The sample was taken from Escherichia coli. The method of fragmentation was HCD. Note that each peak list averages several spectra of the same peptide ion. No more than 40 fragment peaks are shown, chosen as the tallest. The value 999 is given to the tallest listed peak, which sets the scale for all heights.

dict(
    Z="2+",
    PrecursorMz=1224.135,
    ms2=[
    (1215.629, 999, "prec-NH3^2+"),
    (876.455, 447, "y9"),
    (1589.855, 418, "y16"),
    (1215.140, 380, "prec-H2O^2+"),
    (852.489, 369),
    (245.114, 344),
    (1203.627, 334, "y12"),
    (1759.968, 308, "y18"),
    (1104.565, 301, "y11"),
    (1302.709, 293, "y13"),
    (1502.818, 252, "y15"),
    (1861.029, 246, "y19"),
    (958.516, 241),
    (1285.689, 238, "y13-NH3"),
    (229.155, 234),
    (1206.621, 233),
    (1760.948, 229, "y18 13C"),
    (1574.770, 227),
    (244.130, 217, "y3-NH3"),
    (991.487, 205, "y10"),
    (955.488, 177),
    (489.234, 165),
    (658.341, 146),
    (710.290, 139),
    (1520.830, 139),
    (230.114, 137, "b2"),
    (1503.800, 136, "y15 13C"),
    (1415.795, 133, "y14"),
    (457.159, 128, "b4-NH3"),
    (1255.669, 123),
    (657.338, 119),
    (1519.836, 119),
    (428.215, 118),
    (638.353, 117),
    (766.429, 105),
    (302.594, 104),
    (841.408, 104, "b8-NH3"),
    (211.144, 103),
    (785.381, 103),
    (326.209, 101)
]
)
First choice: QTDELTGLSSLVVLDSAERTAGGK - fairly confident
Elemental formula: C102H175N29O40; Calculated monoisotopic mass: 2446.2551 Da; Backbone bonds with an ion: 11 of 23; Protein match: DNA-directed RNA polymerase subunit beta' (rpoC, P0A8T7); Position in protein: 1049-1072